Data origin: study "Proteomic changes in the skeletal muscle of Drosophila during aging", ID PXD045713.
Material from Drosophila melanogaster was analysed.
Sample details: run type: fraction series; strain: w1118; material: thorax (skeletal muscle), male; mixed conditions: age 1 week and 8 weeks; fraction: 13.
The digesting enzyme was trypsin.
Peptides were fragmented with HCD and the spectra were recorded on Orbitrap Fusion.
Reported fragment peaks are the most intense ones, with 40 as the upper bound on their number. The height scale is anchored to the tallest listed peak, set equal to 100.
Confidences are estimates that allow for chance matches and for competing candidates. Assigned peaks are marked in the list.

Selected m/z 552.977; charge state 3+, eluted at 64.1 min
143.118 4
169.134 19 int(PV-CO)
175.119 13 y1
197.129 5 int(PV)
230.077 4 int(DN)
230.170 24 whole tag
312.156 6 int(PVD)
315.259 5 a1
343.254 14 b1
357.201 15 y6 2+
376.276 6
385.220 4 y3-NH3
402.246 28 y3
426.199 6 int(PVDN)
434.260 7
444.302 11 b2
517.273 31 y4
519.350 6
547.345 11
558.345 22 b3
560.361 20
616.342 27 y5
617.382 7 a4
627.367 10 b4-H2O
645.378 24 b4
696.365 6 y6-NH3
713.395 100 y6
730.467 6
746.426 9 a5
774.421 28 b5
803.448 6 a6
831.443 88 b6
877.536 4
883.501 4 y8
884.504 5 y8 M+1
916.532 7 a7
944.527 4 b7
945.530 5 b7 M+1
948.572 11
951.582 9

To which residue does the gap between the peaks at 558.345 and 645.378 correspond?
The gap comes to 87.033. The residue that fits is serine (S), residue mass 87.032.

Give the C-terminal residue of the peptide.
R, arginine.

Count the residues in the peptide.
Residue count: 13.

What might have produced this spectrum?
(tmt)-LTNSEGIPVDNLR (prob. 0.99)

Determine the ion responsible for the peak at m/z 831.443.
The annotation at m/z 831.443 is b6, which stands for the first 6 residues (LTNSEG), charge 1+.

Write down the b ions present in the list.
b1, b2, b3, b4, b5, b6 and b7.

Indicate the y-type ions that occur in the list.
y1, y3, y4, y5, y6 and y8.